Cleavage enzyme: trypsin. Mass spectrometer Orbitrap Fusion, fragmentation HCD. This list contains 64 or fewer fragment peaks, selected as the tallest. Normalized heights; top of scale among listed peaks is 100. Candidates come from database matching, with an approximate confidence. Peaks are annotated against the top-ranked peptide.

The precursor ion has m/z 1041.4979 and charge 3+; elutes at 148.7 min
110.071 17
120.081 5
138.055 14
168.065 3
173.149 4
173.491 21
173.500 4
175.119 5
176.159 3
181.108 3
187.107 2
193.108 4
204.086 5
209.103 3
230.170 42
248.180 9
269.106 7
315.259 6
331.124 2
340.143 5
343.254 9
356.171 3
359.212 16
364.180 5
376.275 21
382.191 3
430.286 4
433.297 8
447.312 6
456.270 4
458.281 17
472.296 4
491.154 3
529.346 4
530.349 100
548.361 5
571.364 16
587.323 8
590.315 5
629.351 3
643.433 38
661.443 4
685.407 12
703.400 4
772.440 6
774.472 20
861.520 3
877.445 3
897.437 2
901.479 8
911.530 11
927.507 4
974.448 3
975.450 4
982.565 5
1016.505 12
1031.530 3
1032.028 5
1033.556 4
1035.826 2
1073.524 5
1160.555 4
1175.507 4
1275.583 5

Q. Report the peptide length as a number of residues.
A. Number of residues: 25.

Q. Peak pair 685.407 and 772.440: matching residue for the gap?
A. The observed gap, 87.033, agrees with the residue mass of serine (S), 87.032.

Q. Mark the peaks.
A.
ion	m/z
H immonium	110.071
F immonium	120.081
int. AH-CO	181.108
int. AH	209.103
intact tag	230.170
int. HM	269.106
int. NSE	331.124
int. AHM	340.143
int. FAH	356.171
b1	359.212
y1	376.275
int. HML	382.191
a2	430.286
y2	433.297
y6^2+	456.270
b2	458.281
y3	530.349
b3	571.364
y4	643.433
b4	685.407
b5	772.440
y5	774.472
b6	901.479
y6	911.530
y7	982.565
b7	1016.505
precursor-NH3^3+	1035.826
b8	1073.524
b9	1160.555
b10	1275.583

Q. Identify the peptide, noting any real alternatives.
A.
1) (tmt)-EVINSEDGSDC(cam)GGTDVEFAHMLPGK(tmt) (very high)
Likely also present: (tmt)-LEDEEEMNAELTAK(tmt), 2+, precursor 1040.53. Ions: y2 447.312, b2 472.296, y3 548.361, b3 587.323, y4 661.443, y6 861.520, b6 974.448